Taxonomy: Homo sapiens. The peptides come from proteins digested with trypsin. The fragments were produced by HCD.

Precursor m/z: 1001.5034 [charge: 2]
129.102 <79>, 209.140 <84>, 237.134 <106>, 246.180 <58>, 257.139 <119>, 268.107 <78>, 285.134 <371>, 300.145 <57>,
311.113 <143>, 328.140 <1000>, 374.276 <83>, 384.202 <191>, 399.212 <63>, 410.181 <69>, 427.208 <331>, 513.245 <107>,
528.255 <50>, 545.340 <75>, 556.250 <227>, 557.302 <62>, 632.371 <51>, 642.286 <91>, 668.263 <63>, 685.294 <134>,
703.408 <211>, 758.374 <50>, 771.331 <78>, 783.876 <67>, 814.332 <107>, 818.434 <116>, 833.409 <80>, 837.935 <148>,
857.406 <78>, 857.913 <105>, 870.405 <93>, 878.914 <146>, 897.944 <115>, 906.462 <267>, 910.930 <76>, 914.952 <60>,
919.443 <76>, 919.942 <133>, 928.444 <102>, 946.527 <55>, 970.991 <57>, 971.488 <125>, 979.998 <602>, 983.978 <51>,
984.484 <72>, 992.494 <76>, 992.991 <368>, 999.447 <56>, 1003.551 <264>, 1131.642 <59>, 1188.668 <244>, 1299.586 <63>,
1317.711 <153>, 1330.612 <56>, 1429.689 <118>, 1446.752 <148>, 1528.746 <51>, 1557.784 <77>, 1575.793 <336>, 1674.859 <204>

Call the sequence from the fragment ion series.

Taking the precursor at m/z 1001.5034 with its charge of 2+, we get a neutral mass of 2000.992 Da.

In the y series, reading runs from the C-terminus and begins at water plus a proton (19.018):
y2 246.180: +227.162 = possibly K + V
y3 374.276: +128.096 = K
y5 545.340: +171.064 = possibly G + N
y6 632.371: +87.031 = S
y7 703.408: +71.037 = A
y8 818.434: +115.026 = D
y9 946.527: +128.093 = K
y10 1003.551: +57.024 = G
y11 1131.642: +128.091 = K
y12 1188.668: +57.026 = G
y13 1317.711: +129.043 = E
y14 1446.752: +129.041 = E
y15 1575.793: +129.041 = E
y16 1674.859: +99.066 = V
Remaining mass between the last y ion and MH+: 327.14 = residues not identified by this step

b series, read from the N-terminus, beginning at a proton (1.007):
b? 328.140: +327.133 = residues not identified by this step
b? 427.208: +99.068 = V
b? 556.250: +129.042 = E
b? 685.294: +129.044 = E
b? 814.332: +129.038 = E
b? 999.447: +185.115 = possibly G + K
b? 1299.586: +300.139 = possibly H + Y, or N + W

Combined: <327.133>VEEEGKGKDAS<171.064>K<227.162>. These steps give only the mass of each gap.

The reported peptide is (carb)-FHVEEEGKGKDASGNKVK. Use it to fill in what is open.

Gap 327.133 -> (carb)-FH (327.133)
Gap 171.064 -> GN (171.064)
Gap 227.162 -> VK (227.163)
The whole peptide comes to 2000.992 Da, against 2000.992 measured.

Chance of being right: 0.99
Interpreted peaks: y1-H2O (129.102), int. HV-CO (209.140), int. HV (237.134), y2 (246.180), a2 (300.145), b2 (328.140), y3 (374.276), a3 (399.212), b3 (427.208), a4 (528.255), y5 (545.340), b4 (556.250), y6 (632.371), b5 (685.294), y7 (703.408), b6 (814.332), y8 (818.434), y16++ (837.935), b16-NH3++ (870.405), b16++ (878.914), y17-NH3++ (897.944), y17++ (906.462), b17-H2O++ (919.443), b17-NH3++ (919.942), b17++ (928.444), y9 (946.527), parent-H2O++ (992.494), parent-NH3++ (992.991), b8 (999.447), y10 (1003.551), y11 (1131.642), y12 (1188.668), b11 (1299.586), y13 (1317.711), y14 (1446.752), y15-H2O (1557.784), y15 (1575.793), y16 (1674.859)